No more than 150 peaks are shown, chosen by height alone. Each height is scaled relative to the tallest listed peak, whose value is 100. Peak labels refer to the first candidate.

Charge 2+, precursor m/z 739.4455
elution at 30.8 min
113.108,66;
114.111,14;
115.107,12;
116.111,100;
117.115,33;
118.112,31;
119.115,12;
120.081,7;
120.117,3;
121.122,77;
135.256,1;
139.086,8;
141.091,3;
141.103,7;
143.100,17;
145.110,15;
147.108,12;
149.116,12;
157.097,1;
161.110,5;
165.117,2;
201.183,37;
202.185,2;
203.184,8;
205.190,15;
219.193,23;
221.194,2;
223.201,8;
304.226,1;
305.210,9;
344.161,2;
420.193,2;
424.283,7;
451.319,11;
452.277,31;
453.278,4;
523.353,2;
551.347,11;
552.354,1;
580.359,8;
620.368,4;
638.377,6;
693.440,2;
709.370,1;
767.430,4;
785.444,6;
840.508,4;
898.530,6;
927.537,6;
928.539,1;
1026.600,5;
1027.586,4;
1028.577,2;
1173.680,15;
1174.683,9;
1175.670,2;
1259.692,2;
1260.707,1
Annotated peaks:
| m/z | ion |
|---|---|
| 451.319 | y1 |
| 580.359 | y2 |
| 693.440 | y3 |
| 840.508 | y4 |
| 927.537 | y5 |
| 1026.600 | y6 |
| 452.277 | b1 |
| 551.347 | b2 |
| 638.377 | b3 |
| 785.444 | b4 |
| 898.530 | b5 |
| 1027.586 | b6 |
| 620.368 | b3-18 |
| 767.430 | b4-18 |
| 424.283 | a1 |
| 523.353 | a2 |
| 305.210 | intact tag |
| 113.108 | tag reporter |
| 114.111 | tag reporter |
| 115.107 | tag reporter |
| 116.111 | tag reporter |
| 117.115 | tag reporter |
| 118.112 | tag reporter |
| 119.115 | tag reporter |
| 120.117 | tag reporter |
| 121.122 | tag reporter |
| 453.278 | b1 iso1 |
| 552.354 | b2 iso1 |
| 928.539 | y5 iso1 |
Sequence: [iTRAQ8plex]-FVSFIEK[iTRAQ8plex] [near certain, 99%]
Molecular formula: C57[13C]14H112N14[15N]2O17
Calculated monoisotopic mass: 1476.8802 Da
Intensity explained: 69%
Cleavages seen: 6 of 6
Protein: Neuronal intermediate filament family member 1 (A0A3Q1FXX1)
Protein's organism: Acanthochromis polyacanthus
Neutral mass: 1476.876 Da
Stretches of unproven order: none

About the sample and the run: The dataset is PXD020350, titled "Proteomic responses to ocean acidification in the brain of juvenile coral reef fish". Species of origin: Acanthochromis polyacanthus. Whole brain proteins from AllPrep flow-through, acetone precipitated, urea lysis, trypsin digestion, Sep-Pak desalting, iTRAQ 8-plex labelling of pooled samples, SCX fractionation into 15 fractions, nanoLC-MS/MS on Q Exactive HF, positive mode, top-10 HCD, three technical replicates. The sample: material: whole brain; time: juvenile, 5 weeks old; extract: protein, tryptic peptides, SCX fractionated; mixed channels: control and elevated CO2 (short-term, long-term, inter-generational) for sensitive and tolerant parental phenotypes. Cleavage enzyme: trypsin. Run on Q Exactive HF.